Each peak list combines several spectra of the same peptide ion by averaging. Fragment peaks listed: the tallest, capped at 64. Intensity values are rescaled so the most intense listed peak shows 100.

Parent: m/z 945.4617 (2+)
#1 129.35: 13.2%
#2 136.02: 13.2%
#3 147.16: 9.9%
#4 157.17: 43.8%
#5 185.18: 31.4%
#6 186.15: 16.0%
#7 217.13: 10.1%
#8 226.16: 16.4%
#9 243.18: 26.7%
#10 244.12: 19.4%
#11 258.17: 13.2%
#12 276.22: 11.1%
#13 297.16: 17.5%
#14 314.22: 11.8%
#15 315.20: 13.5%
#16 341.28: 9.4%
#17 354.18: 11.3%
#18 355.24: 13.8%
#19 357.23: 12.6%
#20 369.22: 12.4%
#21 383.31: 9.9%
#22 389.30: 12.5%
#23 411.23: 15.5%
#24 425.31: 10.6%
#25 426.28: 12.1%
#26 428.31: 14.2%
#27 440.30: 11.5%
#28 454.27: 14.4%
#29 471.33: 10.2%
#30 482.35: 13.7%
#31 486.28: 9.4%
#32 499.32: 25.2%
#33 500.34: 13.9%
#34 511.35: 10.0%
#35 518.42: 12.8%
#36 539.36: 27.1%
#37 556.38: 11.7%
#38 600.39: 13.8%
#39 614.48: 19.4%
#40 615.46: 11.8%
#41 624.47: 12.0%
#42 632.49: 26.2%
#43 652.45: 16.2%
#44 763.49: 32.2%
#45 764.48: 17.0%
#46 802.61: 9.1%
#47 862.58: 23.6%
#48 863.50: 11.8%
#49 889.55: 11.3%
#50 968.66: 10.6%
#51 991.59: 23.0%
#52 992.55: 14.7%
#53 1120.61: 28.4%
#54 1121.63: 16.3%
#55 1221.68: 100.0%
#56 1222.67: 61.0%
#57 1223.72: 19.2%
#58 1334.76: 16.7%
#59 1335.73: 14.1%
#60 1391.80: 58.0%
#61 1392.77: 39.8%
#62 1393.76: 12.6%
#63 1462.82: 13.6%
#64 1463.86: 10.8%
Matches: {"ALENAGITEEVMNELEK": 0.99}
Molecular formula: C79H132N20O31S | Backbone bonds with an ion: 15 of 16 | Residues whose order the peaks leave open: A1-L2
Interpreted peaks:
y1: 147.16
a2: 157.17
b2: 185.18
y2: 276.22
b3: 314.22
y3: 389.30
b4-NH3: 411.23
b4: 428.31
a5: 471.33
b5-NH3: 482.35
b5: 499.32
y4: 518.42
b6-NH3: 539.36
b6: 556.38
y5: 632.49
b7-NH3: 652.45
y6: 763.49
y6 M+1: 764.48
y7: 862.58
y7 M+1: 863.50
y8: 991.59
y8 M+1: 992.55
y9: 1120.61
y9 M+1: 1121.63
y10: 1221.68
y10 M+1: 1222.67
y11: 1334.76
y11 M+1: 1335.73
y12: 1391.80
y12 M+1: 1392.77
y13: 1462.82
y13 M+1: 1463.86

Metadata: Origin (species): Zea mays. For these spectra the fragmentation method was HCD. The fragment scans are low resolution (about ±0.5 m/z).